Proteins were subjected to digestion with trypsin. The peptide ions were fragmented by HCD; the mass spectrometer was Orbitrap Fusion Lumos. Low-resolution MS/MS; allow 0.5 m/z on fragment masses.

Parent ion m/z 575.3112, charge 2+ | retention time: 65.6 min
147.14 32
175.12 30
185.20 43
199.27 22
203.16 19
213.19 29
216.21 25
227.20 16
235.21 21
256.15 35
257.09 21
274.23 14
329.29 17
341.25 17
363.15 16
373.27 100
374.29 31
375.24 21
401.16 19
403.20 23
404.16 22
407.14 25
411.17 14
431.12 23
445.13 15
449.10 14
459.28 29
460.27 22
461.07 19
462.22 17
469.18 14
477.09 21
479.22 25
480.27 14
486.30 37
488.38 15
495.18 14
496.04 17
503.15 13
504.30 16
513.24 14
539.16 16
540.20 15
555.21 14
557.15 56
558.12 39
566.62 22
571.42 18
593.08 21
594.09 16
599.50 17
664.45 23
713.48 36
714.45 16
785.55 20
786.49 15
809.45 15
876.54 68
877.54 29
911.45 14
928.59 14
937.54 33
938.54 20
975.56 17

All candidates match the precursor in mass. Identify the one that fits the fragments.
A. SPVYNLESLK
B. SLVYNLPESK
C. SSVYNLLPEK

C, namely SSVYNLLPEK.

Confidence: firm
Labelled peaks: y3 373.27, y4 486.30, y5 599.50, y6 713.48, y7 876.54, y8 975.56, y8 2+ 488.38, b2 175.12, b3 274.23, b6 664.45, b3-H2O 256.15, y1 or a2 147.14, p-H2O 2+ 566.62, y3 13C 374.29, y6 13C 714.45, y7 13C 877.54